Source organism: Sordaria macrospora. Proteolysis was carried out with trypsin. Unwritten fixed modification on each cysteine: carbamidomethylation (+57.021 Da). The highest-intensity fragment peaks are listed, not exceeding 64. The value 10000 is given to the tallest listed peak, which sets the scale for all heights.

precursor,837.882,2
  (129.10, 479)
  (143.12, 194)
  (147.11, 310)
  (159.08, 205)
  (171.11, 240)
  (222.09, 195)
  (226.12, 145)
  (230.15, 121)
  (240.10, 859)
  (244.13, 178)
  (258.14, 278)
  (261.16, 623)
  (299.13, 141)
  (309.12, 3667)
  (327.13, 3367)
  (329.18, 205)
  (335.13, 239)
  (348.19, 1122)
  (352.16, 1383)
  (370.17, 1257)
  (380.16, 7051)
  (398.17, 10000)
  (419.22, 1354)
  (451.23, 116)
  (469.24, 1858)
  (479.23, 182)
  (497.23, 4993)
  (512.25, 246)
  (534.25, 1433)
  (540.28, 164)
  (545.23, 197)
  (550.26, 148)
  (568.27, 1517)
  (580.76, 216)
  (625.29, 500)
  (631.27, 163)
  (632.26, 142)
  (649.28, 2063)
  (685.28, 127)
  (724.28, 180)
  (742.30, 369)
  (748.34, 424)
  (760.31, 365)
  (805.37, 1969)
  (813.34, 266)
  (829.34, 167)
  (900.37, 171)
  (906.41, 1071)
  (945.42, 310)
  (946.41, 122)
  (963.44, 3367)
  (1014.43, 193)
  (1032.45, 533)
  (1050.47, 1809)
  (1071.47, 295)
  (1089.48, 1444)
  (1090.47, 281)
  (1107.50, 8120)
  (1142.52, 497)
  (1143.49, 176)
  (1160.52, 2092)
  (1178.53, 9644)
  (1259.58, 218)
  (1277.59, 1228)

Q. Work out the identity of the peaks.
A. 147.11 y1 +K, 261.16 y2 +N, 348.19 y3 +S, 419.22 y4 +A, 534.25 y5 +D, 649.28 y6 +D, 748.34 y7 +V, 805.37 y8 +G, 906.41 y9 +T, 963.44 y10 +G, 1050.47 y11 +S, 1107.50 y12 +G, 1178.53 y13 +A, 1277.59 y14 +V, 240.10 b2 +(pyro)-QQ, 327.13 b3 +S, 398.17 b4 +A, 497.23 b5 +V, 568.27 b6 +A, 625.29 b7 +G, 129.10 y1-H2O, 244.13 y2-NH3, 631.27 y6-H2O, 632.26 y6-NH3, 945.42 y10-H2O, 946.41 y10-NH3, 1032.45 y11-H2O, 1089.48 y12-H2O, 1090.47 y12-NH3, 1160.52 y13-H2O, 580.76 y13-H2O^2+, 1259.58 y14-H2O, 222.09 b2-H2O, 309.12 b3-H2O, 380.16 b4-H2O, 479.23 b5-H2O, 550.26 b6-H2O, 299.13 a3, 370.17 a4, 469.24 a5, 540.28 a6, 143.12 internal AV-CO, 159.08 internal SA, 171.11 internal AV, 258.14 internal SAV, 329.18 internal SAVA

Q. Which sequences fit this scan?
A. (pyro)-QQSAVAGSGTGVDDASNK
Confidence: 99%
Close rivals: -

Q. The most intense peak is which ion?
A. It is b4 at m/z 398.17: the first 4 residues (QQSA), charge 1+.

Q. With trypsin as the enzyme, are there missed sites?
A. Count: 0.